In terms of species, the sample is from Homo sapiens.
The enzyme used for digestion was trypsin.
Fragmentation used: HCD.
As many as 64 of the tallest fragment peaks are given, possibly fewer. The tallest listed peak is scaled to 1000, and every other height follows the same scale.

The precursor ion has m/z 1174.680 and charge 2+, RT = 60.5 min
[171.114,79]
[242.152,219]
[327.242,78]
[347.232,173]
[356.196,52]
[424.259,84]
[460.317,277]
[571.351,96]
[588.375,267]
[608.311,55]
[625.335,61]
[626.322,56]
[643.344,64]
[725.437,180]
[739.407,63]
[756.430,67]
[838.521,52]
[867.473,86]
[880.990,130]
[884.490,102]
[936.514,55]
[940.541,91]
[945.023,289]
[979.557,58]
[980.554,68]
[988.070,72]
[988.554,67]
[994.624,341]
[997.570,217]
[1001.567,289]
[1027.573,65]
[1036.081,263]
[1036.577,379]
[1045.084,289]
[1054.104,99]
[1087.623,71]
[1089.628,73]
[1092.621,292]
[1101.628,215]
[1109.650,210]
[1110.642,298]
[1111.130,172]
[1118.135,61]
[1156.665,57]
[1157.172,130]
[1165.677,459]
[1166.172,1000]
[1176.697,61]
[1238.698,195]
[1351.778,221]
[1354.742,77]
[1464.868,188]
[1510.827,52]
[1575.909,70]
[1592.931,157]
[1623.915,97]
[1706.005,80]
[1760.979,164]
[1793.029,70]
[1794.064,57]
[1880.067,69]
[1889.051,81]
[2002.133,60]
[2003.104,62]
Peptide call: LGALNSSLQLLEDRLHQLSLK [confident]
Mods: none; Monoisotopic mass: 2347.3223 Da; Intensity explained: 87%; Cleavages seen: 19 of 20; Protein match: EMILIN-1 (EMILIN1, Q9Y6C2); Order not shown by the fragments: L4-N5
Peaks accounted for: 1166.17 [parent-NH3++], 1165.68 [parent-H2O++], 1036.58 [b19-NH3++], 994.62 [y8], 1092.62 [y9-NH3], 1001.57 [b18++], 1045.08 [b19++], 945.02 [b17++], 460.32 [y4], 588.38 [y5], 1036.08 [b19-H2O++], 1351.78 [y11], 242.15 [b3], 997.57 [b10], 1101.63 [b20++], 1109.65 [y9], 1238.70 [y10], 1464.87 [y12], 725.44 [y6], 347.23 [y3], 1760.98 [b16], 1592.93 [y13], 880.99 [b16++], 884.49 [b9], 1054.10 [y18++], 1623.92 [b15], 571.35 [y5-NH3], 940.54 [y16++], 867.47 [b9-NH3], 1889.05 [b17], 1706.01 [y14], 171.11 [b2], 1354.74 [b13], 1089.63 [y19++], 1575.91 [y13-NH3], 1793.03 [y15], 1880.07 [y16], 980.55 [b10-NH3], 756.43 [b8], 988.55 [y17-H2O++], 643.34 [b7], 739.41 [b8-NH3], 625.34 [b7-H2O], 1118.14 [y20++], 2002.13 [b18], 979.56 [b10-H2O], 626.32 [b7-NH3], 936.51 [b17-NH3++], 1510.83 [b14], 356.20 [internal GALN], 838.52 [y7]